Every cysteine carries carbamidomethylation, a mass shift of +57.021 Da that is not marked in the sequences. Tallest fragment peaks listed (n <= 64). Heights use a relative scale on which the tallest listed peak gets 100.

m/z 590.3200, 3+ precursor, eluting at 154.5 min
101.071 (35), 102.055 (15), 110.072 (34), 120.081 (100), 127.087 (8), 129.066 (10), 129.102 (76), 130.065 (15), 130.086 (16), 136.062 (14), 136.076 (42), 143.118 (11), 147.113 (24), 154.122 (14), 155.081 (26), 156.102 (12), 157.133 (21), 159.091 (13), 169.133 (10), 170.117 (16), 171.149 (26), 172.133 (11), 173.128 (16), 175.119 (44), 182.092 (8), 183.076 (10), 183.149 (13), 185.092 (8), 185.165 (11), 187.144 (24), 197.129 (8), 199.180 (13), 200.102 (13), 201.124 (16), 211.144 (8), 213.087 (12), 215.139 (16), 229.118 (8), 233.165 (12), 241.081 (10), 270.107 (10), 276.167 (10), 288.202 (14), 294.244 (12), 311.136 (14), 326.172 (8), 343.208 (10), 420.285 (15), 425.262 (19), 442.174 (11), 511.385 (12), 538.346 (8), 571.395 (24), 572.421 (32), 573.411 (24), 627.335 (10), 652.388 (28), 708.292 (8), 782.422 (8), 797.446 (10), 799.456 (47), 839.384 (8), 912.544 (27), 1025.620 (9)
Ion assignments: y(1) +R = 175.12; y(2) +L = 288.20; y(3) +H = 425.26; y(4) +I = 538.35; y(5) +N = 652.39; y(6) +F = 799.46; y(7) +L = 912.54; y(8) +L = 1025.62; b(2) +QA = 200.10; y(6)-NH3 = 782.42; b(2)-H2O = 182.09; b(2)-NH3 = 183.08; b(3)-NH3 = 311.14; b(8)-NH3 = 839.38; a(1) = 101.07; Imm-E = 102.06; Imm-H = 110.07; Imm-F = 120.08
Plausible peptides:
#1 QAQENATLLFNIHLR selected as M+1	65%
#2 QAQEN[+0.9840]ATLLFNIHLR	20%
Protein: DNA-directed RNA polymerase II subunit RPB1 (POLR2A, P24928)
Species: Homo sapiens
Neutral mass: 1767.938 Da (M+1 peak)

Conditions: Sample organism: Homo sapiens. Sample conditions: material: peripheral blood mononuclear cells; treatment: inflammatory stimulation; extract: nuclear proteins; method: Q Exactive LC-MS/MS. Proteins were digested with trypsin. Dissociation method: HCD.